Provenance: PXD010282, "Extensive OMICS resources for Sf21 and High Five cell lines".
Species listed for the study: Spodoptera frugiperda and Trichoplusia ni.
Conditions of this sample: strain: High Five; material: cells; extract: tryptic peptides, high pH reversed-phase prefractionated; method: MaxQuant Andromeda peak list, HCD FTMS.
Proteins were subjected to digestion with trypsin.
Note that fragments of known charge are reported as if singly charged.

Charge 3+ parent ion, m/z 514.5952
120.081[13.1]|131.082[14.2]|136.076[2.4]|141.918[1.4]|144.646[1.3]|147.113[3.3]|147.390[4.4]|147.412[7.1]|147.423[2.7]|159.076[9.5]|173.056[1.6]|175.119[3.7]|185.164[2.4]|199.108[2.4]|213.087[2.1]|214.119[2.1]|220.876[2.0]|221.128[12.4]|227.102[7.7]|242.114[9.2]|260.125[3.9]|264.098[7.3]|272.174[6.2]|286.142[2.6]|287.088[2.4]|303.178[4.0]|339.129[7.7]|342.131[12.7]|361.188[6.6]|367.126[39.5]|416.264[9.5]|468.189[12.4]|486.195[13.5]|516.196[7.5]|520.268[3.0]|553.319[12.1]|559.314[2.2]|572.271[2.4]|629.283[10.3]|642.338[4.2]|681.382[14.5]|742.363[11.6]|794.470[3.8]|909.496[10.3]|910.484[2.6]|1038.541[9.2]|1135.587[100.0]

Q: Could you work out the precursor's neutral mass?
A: By the relation M = (m/z − 1.00728) × 3, M is 1540.764 Da.

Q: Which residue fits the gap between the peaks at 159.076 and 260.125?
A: A gap of 101.049 fits threonine (T), residue mass 101.048.

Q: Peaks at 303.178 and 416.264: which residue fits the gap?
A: The separation is 113.086, consistent with leucine or isoleucine (L/I) at residue mass 113.084.

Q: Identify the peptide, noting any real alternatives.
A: SATFPEDIQHLAGR
Reliability: 0.99

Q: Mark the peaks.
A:
  175.119 y1
  303.178 y3
  416.264 y4
  553.319 y5
  681.382 y6
  794.470 y7
  909.496 y8
  1038.541 y9
  1135.587 y10
  159.076 b2
  260.125 b3
  242.114 b3-H2O
  131.082 a2
  199.108 internal PE-CO
  227.102 internal PE
  342.131 internal PED
  120.081 imm(F)